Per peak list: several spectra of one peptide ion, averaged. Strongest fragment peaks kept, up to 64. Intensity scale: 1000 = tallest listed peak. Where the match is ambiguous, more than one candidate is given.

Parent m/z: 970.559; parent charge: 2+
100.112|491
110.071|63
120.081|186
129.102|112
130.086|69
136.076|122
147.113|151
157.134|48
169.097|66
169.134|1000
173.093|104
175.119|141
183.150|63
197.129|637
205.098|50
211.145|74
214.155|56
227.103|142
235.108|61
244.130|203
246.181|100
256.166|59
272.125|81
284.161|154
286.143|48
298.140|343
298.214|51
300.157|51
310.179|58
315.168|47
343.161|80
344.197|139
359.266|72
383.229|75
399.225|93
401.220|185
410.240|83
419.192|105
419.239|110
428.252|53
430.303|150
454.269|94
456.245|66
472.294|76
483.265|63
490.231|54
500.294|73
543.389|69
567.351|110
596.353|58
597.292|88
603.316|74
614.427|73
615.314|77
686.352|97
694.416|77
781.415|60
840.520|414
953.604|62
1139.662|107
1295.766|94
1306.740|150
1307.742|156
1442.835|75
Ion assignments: y1 +K 147.11; y2 +V 246.18; y3 +L 359.27; y4 +A 430.30; y5 +L 543.39; y6 +A 614.43; y8 +PE 840.52; y9 +L 953.60; y11 +DA 1139.66; y13 +GV 1295.77; y14 +F 1442.84; b4 399.23; y1-H2O 129.10; y1-NH3 130.09; b3-H2O 284.16; internal-ALA 256.17; internal-GVD 272.13; internal-VDA 286.14; internal-PEA 298.14; internal-LAL 298.21; internal-DAL 300.16; internal-GVDA 343.16; internal-PVF 344.20; internal-PVFG 401.22; internal-FGVD 419.19; internal-PVFGV 500.29; internal-PVFGVD 615.31; immonium F 120.08
Likeliest peptide: SSI[Methyl]PVFGVDALPEALALVK - high, 99%
Elemental formula: C91H150N20O26
Theoretical neutral mass: 1939.1030 Da
Explained intensity: 40%
Bonds covered: 12 of 18
From protein: D-galactose/methyl-galactoside binding periplasmic protein MglB (mglB, P0AEE5)
Location: 251-269

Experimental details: Biological source: Escherichia coli. The peptide ions were fragmented by HCD.